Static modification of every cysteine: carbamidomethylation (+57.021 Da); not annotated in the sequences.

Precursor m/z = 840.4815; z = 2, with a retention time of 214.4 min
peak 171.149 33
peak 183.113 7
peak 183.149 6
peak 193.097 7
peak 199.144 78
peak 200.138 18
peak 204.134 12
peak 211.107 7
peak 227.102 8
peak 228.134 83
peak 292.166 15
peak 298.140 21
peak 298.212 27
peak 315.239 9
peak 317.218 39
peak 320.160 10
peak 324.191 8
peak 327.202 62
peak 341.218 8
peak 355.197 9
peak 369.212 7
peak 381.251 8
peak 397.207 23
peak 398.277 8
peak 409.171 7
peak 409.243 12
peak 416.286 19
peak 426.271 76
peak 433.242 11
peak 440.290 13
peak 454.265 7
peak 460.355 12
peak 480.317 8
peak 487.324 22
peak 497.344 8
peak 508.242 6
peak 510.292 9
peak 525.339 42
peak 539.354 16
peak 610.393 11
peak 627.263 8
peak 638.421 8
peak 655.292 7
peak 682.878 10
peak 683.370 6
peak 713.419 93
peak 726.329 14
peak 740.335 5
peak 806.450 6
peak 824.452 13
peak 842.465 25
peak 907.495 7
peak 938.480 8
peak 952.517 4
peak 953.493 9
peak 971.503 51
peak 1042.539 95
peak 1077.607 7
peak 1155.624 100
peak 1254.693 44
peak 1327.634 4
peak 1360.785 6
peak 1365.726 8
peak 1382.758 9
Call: VVVQVLAEEPEAVLKG, confident
PTMs: none | Precursor mass error: -1.2 ppm | Matched intensity: 81% | From protein: Fatty acid synthase (FASN, P49327) | Location: 1852-1867 | Observed mass: 1678.948 Da
Peak labels: 204.134 (y2) | 317.218 (y3) | 416.286 (y4) | 487.324 (y5) | 713.419 (y7) | 842.465 (y8) | 971.503 (y9) | 1042.539 (y10) | 1155.624 (y11) | 1254.693 (y12) | 1382.758 (y13) | 199.144 (b2) | 298.212 (b3) | 426.271 (b4) | 525.339 (b5) | 638.421 (b6) | 398.277 (y4-H2O) | 824.452 (y8-H2O) | 953.493 (y9-H2O) | 1365.726 (y13-NH3) | 682.878 (y13-H2O++) | 683.370 (y13-NH3++) | 409.243 (b4-NH3) | 171.149 (a2) | 497.344 (a5) | 200.138 (internal-VQ-CO) | 227.102 (internal-EP) | 228.134 (internal-VQ) | 298.140 (internal-PEA) | 327.202 (internal-VVQ) | 341.218 (internal-QVL) | 397.207 (internal-PEAV) | 510.292 (internal-PEAVL)

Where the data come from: The sample was obtained from Homo sapiens. Sample conditions: strain: U2OS; material: whole cell lysate; method: SILAC (light vs heavy arginine), Q Exactive Top10 DDA. MS/MS fragmentation: HCD.